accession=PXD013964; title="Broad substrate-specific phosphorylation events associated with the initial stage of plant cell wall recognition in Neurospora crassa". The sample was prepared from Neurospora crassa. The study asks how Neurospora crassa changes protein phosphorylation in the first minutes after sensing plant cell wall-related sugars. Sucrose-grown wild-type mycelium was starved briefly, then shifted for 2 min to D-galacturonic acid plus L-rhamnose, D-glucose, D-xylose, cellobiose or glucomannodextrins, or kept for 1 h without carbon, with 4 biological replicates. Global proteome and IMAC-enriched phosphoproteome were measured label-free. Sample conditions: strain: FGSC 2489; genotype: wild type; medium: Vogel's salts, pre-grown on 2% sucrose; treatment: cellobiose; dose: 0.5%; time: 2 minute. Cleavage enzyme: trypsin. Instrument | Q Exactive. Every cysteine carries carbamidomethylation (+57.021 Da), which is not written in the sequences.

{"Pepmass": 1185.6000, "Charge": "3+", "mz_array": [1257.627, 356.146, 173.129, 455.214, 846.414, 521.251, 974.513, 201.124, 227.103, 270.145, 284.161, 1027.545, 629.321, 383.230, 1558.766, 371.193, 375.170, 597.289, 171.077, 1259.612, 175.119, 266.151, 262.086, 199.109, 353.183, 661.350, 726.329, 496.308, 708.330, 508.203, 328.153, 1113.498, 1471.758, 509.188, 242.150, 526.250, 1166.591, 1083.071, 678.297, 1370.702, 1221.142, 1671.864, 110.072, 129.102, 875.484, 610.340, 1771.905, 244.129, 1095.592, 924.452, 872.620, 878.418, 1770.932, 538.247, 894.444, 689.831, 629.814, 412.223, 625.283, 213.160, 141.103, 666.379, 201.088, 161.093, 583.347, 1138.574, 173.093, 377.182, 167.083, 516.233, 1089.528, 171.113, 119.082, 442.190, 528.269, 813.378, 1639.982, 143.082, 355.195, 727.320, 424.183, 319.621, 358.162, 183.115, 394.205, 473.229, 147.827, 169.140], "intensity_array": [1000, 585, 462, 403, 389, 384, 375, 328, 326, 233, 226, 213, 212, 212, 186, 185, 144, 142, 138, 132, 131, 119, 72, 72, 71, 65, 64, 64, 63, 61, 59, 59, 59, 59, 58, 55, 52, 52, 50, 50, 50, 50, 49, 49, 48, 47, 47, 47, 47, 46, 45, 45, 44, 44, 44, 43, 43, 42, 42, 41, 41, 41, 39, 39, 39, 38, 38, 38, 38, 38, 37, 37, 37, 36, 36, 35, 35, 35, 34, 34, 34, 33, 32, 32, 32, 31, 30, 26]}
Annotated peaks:
175.119	y1 +R
521.251	y4 +QSM
846.414	y7 +PID
974.513	y8 +K
1089.528	y9 +D
1257.627	y11 +PA
629.321	y11^2
1370.702	y12 +I
1471.758	y13 +T
1558.766	y14 +S
1671.864	y15 +I
1770.932	y16 +V
1027.545	y19^2 +PSV
1221.142	y23^2
201.124	b2 +SL
1083.071	y20-NH3^2
183.115	b2-H2O
270.145	b3-H2O
371.193	b4-H2O
597.289	b6-H2O
726.329	b7-H2O
173.129	a2
143.082	int. AA
171.113	int. VA
173.093	int. TA
199.109	int. TP
201.088	int. AE
213.160	int. VI
227.103	int. PE
242.150	int. VAA
244.129	int. DK
266.151	int. PSV-H2O
284.161	int. PSV
328.153	int. TPE
356.146	int. PEE
358.162	int. EEV
383.230	int. PSVV
455.214	int. PEEV
526.250	int. PEEVA
583.347	int. PSVVIS
Candidate: SLSTPEEVAAESTAQPSVVISTIPADKPIDQSMR, probability 90%
PTMs: none
Elemental formula: C151H252N40O56S
Monoisotopic mass: 3553.7822 Da
Precursor error: -1.1 ppm
Explained intensity: 75%
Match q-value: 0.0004
From protein: Pentafunctional AROM polypeptide (aro-1, Q8X071)
Protein positions: 1453-1486
Organism: Neurospora crassa